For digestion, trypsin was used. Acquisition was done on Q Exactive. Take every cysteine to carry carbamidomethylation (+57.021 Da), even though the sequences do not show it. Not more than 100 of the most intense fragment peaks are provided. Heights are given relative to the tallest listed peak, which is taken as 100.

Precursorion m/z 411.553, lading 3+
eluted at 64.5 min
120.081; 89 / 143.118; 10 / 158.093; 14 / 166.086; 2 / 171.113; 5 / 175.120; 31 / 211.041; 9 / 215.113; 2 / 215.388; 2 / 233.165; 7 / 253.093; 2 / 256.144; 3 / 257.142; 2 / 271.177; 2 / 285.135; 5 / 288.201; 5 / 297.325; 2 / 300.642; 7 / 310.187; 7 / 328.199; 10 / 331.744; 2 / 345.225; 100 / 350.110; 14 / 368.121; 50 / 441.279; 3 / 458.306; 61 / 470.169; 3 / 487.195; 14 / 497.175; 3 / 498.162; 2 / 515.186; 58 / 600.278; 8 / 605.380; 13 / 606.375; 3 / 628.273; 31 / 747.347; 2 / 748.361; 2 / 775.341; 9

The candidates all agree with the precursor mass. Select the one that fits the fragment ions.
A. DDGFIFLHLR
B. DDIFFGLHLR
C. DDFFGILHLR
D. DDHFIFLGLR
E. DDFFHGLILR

D fits best.

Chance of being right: 99%
Annotation: 120.081 [imm(F)]; 143.118 [internal LG-CO]; 158.093 [y1-NH3]; 171.113 [internal LG]; 175.120 [y1]; 253.093 [internal DH]; 257.142 [internal HF-CO]; 271.177 [y2-NH3]; 285.135 [internal HF]; 288.201 [y2]; 328.199 [y3-NH3]; 345.225 [y3]; 350.110 [b3-H2O]; 368.121 [b3]; 441.279 [y4-NH3]; 458.306 [y4]; 487.195 [a4]; 497.175 [b4-H2O]; 515.186 [b4]; 600.278 [a5]; 605.380 [y5]; 628.273 [b5]; 747.347 [a6]; 775.341 [b6]